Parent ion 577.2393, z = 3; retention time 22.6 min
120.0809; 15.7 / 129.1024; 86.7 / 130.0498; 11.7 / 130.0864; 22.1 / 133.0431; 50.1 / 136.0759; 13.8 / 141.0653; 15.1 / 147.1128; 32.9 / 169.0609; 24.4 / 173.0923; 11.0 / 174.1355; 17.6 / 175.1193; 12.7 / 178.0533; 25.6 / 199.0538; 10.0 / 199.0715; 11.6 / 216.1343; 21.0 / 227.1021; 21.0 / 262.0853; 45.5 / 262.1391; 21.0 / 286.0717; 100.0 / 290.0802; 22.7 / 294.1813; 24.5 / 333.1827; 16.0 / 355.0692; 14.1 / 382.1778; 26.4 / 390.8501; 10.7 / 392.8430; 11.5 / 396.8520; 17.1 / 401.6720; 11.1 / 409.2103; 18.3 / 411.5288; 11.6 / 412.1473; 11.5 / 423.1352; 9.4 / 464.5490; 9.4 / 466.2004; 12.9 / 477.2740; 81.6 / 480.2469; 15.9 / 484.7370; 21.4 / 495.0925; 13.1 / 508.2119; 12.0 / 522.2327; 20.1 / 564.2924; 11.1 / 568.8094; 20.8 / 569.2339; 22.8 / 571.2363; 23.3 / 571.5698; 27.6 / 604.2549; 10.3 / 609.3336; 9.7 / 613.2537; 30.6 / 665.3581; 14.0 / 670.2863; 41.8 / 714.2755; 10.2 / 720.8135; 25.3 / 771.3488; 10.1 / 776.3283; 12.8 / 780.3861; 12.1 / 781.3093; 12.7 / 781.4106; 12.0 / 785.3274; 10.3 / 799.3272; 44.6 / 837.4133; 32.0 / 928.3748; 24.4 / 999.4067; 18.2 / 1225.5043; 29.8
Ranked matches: {"C(cam)ESKPEAEETC(cam)FDK": 0.99}
Mods: carbamidomethylation on C1 and carbamidomethylation on C11 | Formula: C70H108N18O29S2 | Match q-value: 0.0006 | From protein: Fibronectin (FN1, P02751) | Position in protein: 87-100 | Organism: Homo sapiens | Measured neutral mass: 1728.696 Da | Termini: one end was not made by the enzyme | Order not shown by the fragments: S3-K4, P5-E6
Marked peaks: [(129.1024, "y1-H2O"), (133.0431, "a1"), (262.0853, "a2"), (799.3272, "y6"), (670.2863, "y5"), (147.1128, "y1"), (613.2537, "y10++"), (1225.5043, "y10"), (571.5698, "parent-NH3+++"), (720.8135, "y12++"), (928.3748, "y7"), (571.2363, "parent-H2O+++"), (569.2339, "y4"), (290.0802, "b2"), (130.0864, "y1-NH3"), (216.1343, "int. SK"), (262.1391, "y2"), (227.1021, "int. PE"), (409.2103, "y3"), (999.4067, "y8"), (120.0809, "imm F"), (466.2004, "b8++"), (776.3283, "y13-H2O++"), (781.3093, "y6-H2O"), (401.6720, "b7++"), (604.2549, "y10-H2O++"), (785.3274, "y13++"), (714.2755, "b6-NH3"), (423.1352, "int. C(cam)FD")]

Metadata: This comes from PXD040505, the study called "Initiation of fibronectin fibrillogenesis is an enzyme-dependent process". The specimen is from Homo sapiens. Proteolytic enzyme: trypsin. Tandem mass spectra were obtained by HCD.